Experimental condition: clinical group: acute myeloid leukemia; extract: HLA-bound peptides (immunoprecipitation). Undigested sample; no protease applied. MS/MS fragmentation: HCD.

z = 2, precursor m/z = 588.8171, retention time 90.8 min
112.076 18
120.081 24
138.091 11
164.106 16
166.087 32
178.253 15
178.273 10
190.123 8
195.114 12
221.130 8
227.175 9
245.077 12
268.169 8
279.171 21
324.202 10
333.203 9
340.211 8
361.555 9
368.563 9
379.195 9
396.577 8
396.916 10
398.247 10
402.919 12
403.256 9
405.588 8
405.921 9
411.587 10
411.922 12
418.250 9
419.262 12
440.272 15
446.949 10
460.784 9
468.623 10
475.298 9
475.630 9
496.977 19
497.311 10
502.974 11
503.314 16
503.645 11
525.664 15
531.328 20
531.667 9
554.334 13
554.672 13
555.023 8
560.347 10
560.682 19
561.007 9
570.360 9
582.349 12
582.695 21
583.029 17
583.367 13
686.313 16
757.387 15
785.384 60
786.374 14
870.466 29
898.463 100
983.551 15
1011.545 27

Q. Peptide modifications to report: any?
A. Nope.

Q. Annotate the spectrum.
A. {"y1 +F": 166.087, "y2 +L": 279.171, "b2 +DE": 245.077, "b6": 686.313, "b7 +V": 785.384, "b8 +I": 898.463, "b9 +L": 1011.545, "a7": 757.387, "a8": 870.466, "a9": 983.551, "F immonium": 120.081}

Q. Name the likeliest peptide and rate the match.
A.
  DEVDRAVILF	firm, 99%

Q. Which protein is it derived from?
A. Inositol hexakisphosphate and diphosphoinositol-pentakisphosphate kinase 2 (PPIP5K2, O43314), residues 939 to 948.

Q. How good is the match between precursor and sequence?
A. Expected m/z 588.8166; deviation +0.9 ppm.

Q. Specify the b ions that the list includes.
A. b2, b6, b7, b8 and b9.

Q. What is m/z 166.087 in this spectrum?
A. m/z 166.087 = y1; the last residue (F), charge 1+.